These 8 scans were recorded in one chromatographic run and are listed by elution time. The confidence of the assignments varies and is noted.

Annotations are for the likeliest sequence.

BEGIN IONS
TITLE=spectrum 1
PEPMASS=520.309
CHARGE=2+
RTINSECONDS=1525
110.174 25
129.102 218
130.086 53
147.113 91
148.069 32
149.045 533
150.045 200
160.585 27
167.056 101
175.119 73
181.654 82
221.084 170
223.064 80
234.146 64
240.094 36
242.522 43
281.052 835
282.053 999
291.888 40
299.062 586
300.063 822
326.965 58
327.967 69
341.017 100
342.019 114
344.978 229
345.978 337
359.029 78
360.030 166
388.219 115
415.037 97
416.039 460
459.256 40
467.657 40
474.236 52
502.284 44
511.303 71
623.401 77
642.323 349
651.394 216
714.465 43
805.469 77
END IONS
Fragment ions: 147.113 y1 +K, 234.146 y2 +S, 388.219 y4 +PG, 459.256 y5 +A, 651.394 b6, 805.469 b8 +PG, 129.102 y1-H2O, 130.086 y1-NH3, 623.401 a6
Candidates:
1) QVRPVAPGSK isolated at M+1 [75%]
2) another sequence or form [25%]

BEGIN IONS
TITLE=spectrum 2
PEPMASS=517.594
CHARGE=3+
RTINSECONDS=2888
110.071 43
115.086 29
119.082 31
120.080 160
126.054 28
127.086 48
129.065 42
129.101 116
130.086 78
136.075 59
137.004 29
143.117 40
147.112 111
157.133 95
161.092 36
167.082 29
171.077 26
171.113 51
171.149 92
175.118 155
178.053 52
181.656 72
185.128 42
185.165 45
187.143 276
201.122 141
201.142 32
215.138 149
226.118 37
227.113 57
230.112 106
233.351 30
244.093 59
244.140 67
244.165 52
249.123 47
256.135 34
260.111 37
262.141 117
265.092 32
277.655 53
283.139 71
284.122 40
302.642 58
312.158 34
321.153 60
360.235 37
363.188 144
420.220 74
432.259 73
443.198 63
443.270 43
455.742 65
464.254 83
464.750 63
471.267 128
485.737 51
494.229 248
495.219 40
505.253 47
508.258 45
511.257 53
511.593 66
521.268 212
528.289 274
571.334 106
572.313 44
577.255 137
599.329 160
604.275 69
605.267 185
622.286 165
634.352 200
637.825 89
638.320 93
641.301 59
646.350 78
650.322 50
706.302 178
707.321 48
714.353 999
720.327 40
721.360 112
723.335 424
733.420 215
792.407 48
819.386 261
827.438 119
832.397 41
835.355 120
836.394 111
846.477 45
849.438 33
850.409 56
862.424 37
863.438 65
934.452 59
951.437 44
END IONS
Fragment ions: 147.112 y1 +K, 262.141 y2 +D, 363.188 y3 +T, 494.229 y4 +M, 622.286 y5 +Q, 723.335 y6 +T, 951.437 y8 +DL, 244.140 b2 +SR, 471.267 b4 +VQ, 528.289 b5 +G, 599.329 b6 +A, 714.353 b7 +D, 827.438 b8 +L, 464.750 b9++ +T, 129.101 y1-H2O, 130.086 y1-NH3, 605.267 y5-NH3, 302.642 y5-H2O++, 706.302 y6-NH3, 819.386 y7-NH3, 227.113 b2-NH3, 256.135 b5-NH3++, 455.742 b9-H2O++, 443.270 a4, 571.334 a6, 511.257 precursor-H2O+++, 129.065 internal GA, 187.143 internal LT-CO, 215.138 internal LT, 230.112 internal TQ, 244.093 internal GAD, 511.593 precursor-H2O+++ isotope
Candidates:
1) SRVQGADLTQMTDK isolated at M+1 [99%]
Chemical formula: C62H108N20O24S; Explained intensity: 53%; Backbone bonds with an ion: 11 of 13; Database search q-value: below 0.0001; Organism: Mycobacterium tuberculosis; Residues whose order the peaks leave open: S1-R2, V3-Q4

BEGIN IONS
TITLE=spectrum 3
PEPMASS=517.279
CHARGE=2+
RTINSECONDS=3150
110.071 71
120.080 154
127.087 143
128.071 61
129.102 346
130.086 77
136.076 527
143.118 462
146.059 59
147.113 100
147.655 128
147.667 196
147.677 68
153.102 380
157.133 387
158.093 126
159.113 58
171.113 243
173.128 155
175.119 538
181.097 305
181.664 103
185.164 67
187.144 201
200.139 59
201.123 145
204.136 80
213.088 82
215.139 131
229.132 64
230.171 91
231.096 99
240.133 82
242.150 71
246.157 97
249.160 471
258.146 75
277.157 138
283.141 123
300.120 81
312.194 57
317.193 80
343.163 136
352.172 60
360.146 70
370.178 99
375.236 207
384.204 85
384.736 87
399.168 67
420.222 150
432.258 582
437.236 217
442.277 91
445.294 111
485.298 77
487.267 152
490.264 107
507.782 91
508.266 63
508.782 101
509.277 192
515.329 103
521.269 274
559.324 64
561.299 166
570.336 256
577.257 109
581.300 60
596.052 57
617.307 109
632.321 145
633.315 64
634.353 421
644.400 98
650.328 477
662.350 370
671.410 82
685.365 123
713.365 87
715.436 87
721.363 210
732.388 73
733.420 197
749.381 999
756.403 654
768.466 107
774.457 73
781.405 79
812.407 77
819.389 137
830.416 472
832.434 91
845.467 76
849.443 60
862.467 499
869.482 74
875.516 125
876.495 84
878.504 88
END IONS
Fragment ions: 175.119 y1 +R, 442.277 y4 +GPL, 570.336 y5 +Q, 685.365 y6 +D, 756.403 y7 +A, 869.482 y8 +L, 277.157 b2 +YL, 158.093 y1-NH3, 249.160 a2, 508.266 precursor-NH3++, 136.076 Imm-Y
Candidates:
1) YLADQGPLR isolated at M+1 [95%]
Chemical formula: C46H73N13O14; Explained intensity: 18%; Backbone bonds with an ion: 6 of 8; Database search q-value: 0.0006; Organism: Mycobacterium tuberculosis; Residues whose order the peaks leave open: G6-L8

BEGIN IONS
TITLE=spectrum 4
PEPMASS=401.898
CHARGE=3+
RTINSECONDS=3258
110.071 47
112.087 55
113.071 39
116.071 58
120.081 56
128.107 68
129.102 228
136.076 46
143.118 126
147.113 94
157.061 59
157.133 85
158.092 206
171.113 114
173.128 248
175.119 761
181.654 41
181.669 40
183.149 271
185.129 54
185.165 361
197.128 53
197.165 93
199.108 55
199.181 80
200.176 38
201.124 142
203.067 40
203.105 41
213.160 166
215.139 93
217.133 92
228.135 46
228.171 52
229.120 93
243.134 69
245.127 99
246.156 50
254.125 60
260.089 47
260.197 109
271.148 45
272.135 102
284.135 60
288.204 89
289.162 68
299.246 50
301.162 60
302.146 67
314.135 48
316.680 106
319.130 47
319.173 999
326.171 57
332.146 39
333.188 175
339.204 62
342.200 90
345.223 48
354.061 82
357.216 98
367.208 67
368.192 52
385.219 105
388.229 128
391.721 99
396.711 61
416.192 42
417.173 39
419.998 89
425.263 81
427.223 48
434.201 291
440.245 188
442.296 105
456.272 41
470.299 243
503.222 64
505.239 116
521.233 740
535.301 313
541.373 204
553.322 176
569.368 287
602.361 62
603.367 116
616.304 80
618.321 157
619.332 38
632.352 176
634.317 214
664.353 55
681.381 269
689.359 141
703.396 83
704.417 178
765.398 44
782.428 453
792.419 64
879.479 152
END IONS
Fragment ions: 175.119 y1 +R, 319.173 y3 +GS, 434.201 y4 +D, 521.233 y5 +S, 634.317 y6 +L, 228.171 b2 +KV, 357.216 b3 +E, 470.299 b4 +L, 569.368 b5 +V, 158.092 y1-NH3, 245.127 y2-NH3, 301.162 y3-H2O, 302.146 y3-NH3, 416.192 y4-H2O, 417.173 y4-NH3, 503.222 y5-H2O, 616.304 y6-H2O, 339.204 b3-H2O, 200.176 a2, 541.373 a5, 260.089 internal SDG, 342.200 internal VEL, 112.087 Imm-R-NH3
Candidates:
1) KVELVLSDGSR isolated at M+1 [99%]
Chemical formula: C51H91N15O18; Explained intensity: 38%; Backbone bonds with an ion: 8 of 10; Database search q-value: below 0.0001; Organism: Mycobacterium tuberculosis; Residues whose order the peaks leave open: K1-V2, G9-S10

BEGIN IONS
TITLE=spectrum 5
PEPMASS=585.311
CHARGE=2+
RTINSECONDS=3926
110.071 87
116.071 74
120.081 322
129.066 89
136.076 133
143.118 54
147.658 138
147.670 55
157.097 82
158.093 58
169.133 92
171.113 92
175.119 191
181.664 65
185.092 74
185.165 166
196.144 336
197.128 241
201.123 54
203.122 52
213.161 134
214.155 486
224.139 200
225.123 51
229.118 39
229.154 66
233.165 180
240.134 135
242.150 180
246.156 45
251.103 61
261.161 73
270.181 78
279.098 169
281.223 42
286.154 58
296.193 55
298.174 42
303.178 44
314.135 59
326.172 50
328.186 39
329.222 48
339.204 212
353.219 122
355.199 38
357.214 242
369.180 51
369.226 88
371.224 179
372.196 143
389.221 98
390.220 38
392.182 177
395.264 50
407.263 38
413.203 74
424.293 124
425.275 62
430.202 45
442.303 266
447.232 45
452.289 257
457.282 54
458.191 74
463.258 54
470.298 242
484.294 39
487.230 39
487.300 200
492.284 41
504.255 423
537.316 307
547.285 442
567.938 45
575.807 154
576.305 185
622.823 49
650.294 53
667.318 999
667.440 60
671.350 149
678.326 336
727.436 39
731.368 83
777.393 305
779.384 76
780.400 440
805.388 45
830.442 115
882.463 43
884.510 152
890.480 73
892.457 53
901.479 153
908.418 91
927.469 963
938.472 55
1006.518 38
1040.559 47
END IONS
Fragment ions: 175.119 y1 +R, 246.156 y2 +A, 447.232 y4 +NS, 504.255 y5 +G, 667.318 y6 +Y, 780.400 y7 +I, 927.469 y8 +F, 1040.559 y9 +I, 242.150 b2 +QI, 389.221 b3 +F, 158.093 y1-NH3, 430.202 y4-NH3, 487.230 y5-NH3, 650.294 y6-NH3, 224.139 b2-H2O, 225.123 b2-NH3, 372.196 b3-NH3, 484.294 b4-H2O, 214.155 a2, 575.807 precursor-H2O++, 120.081 Imm-F, 136.076 Imm-Y, 576.305 precursor-H2O++ isotope
Candidates:
1) QIFIYGNSAR isolated at M+1 [99%]
Chemical formula: C53H81N15O15; Explained intensity: 39%; Backbone bonds with an ion: 8 of 9; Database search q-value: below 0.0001; Organism: Mycobacterium tuberculosis; Residues whose order the peaks leave open: N7-S8

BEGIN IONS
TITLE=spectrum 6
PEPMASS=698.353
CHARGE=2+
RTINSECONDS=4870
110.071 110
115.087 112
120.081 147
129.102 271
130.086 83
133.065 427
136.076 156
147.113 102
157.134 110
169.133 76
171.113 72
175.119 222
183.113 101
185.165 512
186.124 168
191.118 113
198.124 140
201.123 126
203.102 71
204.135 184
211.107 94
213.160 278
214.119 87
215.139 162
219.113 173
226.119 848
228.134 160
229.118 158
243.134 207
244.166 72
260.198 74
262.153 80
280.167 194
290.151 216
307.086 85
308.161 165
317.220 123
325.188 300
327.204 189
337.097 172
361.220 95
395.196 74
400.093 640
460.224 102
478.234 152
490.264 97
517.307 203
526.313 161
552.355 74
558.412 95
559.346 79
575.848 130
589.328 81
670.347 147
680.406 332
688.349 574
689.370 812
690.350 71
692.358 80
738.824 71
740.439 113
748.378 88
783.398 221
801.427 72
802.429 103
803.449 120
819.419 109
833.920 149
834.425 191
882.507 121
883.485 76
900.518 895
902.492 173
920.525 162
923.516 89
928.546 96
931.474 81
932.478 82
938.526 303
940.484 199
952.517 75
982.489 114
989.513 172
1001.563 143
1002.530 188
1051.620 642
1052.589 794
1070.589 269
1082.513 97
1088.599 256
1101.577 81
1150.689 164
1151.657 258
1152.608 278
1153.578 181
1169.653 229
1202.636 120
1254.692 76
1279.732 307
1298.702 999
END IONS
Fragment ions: 175.119 y1 +R, 290.151 y2 +D, 688.349 y6, 801.427 y7 +L, 902.492 y8 +T, 989.513 y9 +S, 243.134 b2 +LE, 670.347 y6-H2O, 215.139 a2, 136.076 Imm-Y, 802.429 y7 isotope
Candidates:
1) LEYSTLPMAVDR isolated at M+1 [85%]
2) another sequence or form [15%]
Chemical formula: C61H99N15O20S; Explained intensity: 11%; Backbone bonds with an ion: 7 of 11; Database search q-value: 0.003; Organism: Mycobacterium tuberculosis; Residues whose order the peaks leave open: L1-E2, P7-V10

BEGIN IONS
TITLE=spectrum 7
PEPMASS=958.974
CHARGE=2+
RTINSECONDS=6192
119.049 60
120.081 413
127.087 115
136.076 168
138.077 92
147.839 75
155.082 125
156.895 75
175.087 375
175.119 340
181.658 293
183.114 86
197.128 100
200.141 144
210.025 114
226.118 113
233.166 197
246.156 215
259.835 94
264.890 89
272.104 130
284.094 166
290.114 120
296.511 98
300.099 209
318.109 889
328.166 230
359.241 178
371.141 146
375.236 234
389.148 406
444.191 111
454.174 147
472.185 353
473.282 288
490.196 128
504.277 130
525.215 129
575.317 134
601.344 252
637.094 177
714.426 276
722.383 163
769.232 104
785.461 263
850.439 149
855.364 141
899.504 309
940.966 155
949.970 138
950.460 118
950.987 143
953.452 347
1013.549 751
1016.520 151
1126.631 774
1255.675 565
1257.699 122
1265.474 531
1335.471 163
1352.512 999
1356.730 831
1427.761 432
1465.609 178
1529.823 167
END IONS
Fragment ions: 175.119 y1 +R, 246.156 y2 +A, 359.241 y3 +L, 473.282 y4 +N, 601.344 y5 +Q, 714.426 y6 +L, 785.461 y7 +A, 899.504 y8 +N, 1013.549 y9 +N, 1126.631 y10 +L, 1255.675 y11 +E, 1356.730 y12 +T, 1427.761 y13 +A, 318.109 b2 +W[+15.9949]D, 389.148 b3 +A, 490.196 b4 +T, 300.099 b2-H2O, 371.141 b3-H2O, 472.185 b4-H2O, 175.087 a1, 290.114 a2, 949.970 precursor-H2O++, 950.460 precursor-NH3++
Candidates:
1) W[+15.9949]DATATELNNALQNLAR [75%]
2) another sequence or form [25%]

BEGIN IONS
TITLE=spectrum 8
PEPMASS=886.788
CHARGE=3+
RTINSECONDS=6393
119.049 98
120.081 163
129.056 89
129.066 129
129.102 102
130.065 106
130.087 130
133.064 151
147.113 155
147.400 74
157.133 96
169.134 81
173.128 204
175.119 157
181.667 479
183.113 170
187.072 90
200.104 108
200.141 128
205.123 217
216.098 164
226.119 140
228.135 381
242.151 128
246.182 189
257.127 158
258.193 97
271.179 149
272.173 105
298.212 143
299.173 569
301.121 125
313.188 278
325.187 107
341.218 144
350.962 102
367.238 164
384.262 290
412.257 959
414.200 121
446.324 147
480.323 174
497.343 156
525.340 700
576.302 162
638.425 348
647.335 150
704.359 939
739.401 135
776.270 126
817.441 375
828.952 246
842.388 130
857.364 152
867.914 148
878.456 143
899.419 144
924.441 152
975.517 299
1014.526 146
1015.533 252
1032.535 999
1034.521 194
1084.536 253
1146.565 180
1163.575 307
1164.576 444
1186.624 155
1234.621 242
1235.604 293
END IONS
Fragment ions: 147.113 y1 +K, 246.182 y2 +V, 576.302 y5 +NTD, 647.335 y6 +A, 704.359 y7 +G, 817.441 y8 +L, 975.517 y10 +GT, 1032.535 y11 +G, 1163.575 y12 +M, 1234.621 y13 +A, 129.066 b2 +GA, 228.135 b3 +V, 299.173 b4 +A, 412.257 b5 +L, 525.340 b6 +I, 638.425 b7 +I, 129.102 y1-H2O, 130.087 y1-NH3, 1014.526 y11-H2O, 200.141 a3, 271.179 a4, 384.262 a5, 497.343 a6, 187.072 internal AD, 200.104 internal QA, 216.098 internal NT, 242.151 internal AVA, 298.212 internal ALI, 414.200 internal IADN, 1015.533 y11-H2O isotope, 1164.576 y12 isotope
Candidates:
1) GAVALIIADNIDEQAMGGTLGANTDVK isolated at M+1 [99%]
Chemical formula: C112H189N31O41S; Explained intensity: 60%; Backbone bonds with an ion: 16 of 26; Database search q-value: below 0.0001; Organism: Mycobacterium tuberculosis; Residues whose order the peaks leave open: G1-A2, A8-Q14, G18-T19, N23-D25

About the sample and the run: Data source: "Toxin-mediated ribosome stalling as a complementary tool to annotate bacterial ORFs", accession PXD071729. Sample: Mycobacterium tuberculosis H37Rv. The peptides come from proteins digested with trypsin. Data were collected on Orbitrap Eclipse.